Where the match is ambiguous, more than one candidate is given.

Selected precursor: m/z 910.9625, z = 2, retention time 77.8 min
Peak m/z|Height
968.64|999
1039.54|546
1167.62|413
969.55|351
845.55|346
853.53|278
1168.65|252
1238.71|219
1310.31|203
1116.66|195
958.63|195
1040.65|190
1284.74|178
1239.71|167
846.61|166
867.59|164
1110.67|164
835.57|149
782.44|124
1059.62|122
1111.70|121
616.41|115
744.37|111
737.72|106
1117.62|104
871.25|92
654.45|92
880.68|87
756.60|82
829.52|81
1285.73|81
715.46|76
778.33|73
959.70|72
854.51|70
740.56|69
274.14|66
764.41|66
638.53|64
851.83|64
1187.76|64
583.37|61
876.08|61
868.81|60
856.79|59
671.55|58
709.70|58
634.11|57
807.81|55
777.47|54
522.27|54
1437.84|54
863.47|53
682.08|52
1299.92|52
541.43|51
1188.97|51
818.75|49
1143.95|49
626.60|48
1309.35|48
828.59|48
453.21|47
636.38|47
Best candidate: AIGAAQAAGAAPDAYYALR [probable, 90%]
Mods: none
Molecular formula: C81H125N23O25
Bonds covered: 8 of 18
Precursor neutral mass: 1819.910 Da
Ion assignments:
y_4+: 522.27
b_7+: 583.37
b_8-H2O+: 636.38
b_8+: 654.45
y_6+: 756.60
b_10-H2O+: 764.41
b_10+: 782.44
b_11-H2O+: 835.57
b_11+: 853.53
y_8+: 968.64
y_8+ isotope: 969.55
y_9+: 1039.54
y_9+ isotope: 1040.65
y_10+: 1110.67
y_10+ isotope: 1111.70
y_11+: 1167.62
y_11+ isotope: 1168.65
y_12+: 1238.71
y_12+ isotope: 1239.71
y_14+: 1437.84

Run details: Species in the dataset: Triticum aestivum and [Pennisetum] glaucum subsp. monodii. Conditions of this sample: extract: total protein, SDS-PAGE pre-fractionated, in-gel tryptic digest. The proteins had been digested by trypsin. The peptide ions were fragmented by CID; the mass spectrometer was LTQ Orbitrap Elite. Fragment m/z values are accurate only to about 0.5.